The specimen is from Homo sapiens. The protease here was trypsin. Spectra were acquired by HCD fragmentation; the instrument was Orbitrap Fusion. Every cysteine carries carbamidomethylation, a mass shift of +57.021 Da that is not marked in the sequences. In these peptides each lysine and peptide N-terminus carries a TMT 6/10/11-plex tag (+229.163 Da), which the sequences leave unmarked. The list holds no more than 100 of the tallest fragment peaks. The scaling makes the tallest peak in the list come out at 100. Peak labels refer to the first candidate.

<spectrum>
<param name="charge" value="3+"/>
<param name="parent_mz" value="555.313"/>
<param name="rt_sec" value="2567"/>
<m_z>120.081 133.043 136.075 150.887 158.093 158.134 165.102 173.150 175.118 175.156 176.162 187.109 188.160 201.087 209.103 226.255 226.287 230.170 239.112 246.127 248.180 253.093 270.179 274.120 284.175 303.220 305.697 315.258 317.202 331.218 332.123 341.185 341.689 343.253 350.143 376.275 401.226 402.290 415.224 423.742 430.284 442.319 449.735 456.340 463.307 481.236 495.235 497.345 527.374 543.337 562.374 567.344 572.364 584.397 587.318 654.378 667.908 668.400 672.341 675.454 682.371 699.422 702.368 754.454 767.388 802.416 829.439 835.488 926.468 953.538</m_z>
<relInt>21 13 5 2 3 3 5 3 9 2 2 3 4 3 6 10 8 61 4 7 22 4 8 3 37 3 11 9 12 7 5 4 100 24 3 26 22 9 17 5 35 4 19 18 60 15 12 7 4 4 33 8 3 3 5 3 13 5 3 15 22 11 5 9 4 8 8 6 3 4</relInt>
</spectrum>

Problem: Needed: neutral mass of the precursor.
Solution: 1662.917 Da, where the mass equals 3 times (m/z − 1.00728).

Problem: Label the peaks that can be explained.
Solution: 341.689 -> b4^2, 230.170 -> tag ion, 463.307 -> y2, 284.175 -> b3^2, 430.284 -> b2, 562.374 -> y3, 376.275 -> y1, 682.371 -> b4, 120.081 -> immonium F, 415.224 -> b5^2, 675.454 -> y4, 133.043 -> immonium C(cam), 495.235 -> b6^2, 317.202 -> b1, 402.290 -> a2, 567.344 -> b3, 829.439 -> b5, 246.127 -> CL-CO internal, 835.488 -> y5, 253.093 -> HD internal, 654.378 -> a4, 274.120 -> CL internal, 187.109 -> VS internal

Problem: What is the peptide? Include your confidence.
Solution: SIHDFCLVSK
Posterior probability: 0.99

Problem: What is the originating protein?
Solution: Kunitz-type protease inhibitor 2 (SPINT2, O43291), residues 33 to 42.